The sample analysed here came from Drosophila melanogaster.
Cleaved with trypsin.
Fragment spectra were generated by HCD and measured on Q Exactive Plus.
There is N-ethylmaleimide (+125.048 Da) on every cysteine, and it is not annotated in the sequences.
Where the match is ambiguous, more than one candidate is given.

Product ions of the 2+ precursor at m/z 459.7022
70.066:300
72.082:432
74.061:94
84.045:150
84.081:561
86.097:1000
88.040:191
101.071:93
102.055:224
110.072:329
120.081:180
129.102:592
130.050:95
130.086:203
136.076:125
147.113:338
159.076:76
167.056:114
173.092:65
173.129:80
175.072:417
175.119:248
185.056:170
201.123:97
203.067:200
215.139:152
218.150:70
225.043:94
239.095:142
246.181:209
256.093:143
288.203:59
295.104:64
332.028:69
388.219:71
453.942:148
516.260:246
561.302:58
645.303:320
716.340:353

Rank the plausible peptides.
* DSAECLR (very high)

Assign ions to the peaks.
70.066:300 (?)
72.082:432 (?)
74.061:94 (?)
84.045:150 (immonium E-H2O)
84.081:561 (?)
86.097:1000 (immonium L/I)
88.040:191 (a1)
101.071:93 (?)
102.055:224 (immonium E)
110.072:329 (?)
120.081:180 (?)
129.102:592 (?)
130.050:95 (?)
130.086:203 (?)
136.076:125 (?)
147.113:338 (?)
159.076:76 (?)
167.056:114 (?)
173.092:65 (?)
173.129:80 (?)
175.072:417 (a2)
175.119:248 (y1)
185.056:170 (b2-H2O)
201.123:97 (?)
203.067:200 (b2)
215.139:152 (?)
218.150:70 (?)
225.043:94 (?)
239.095:142 (?)
246.181:209 (?)
256.093:143 (b3-H2O)
288.203:59 (y2)
295.104:64 (?)
332.028:69 (?)
388.219:71 (?)
453.942:148 (?)
516.260:246 (y3)
561.302:58 (?)
645.303:320 (y4)
716.340:353 (y5)

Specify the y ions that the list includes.
y1, y2, y3, y4 and y5.

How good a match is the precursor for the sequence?
We calculate m/z 459.7029, so the error is -1.6 ppm.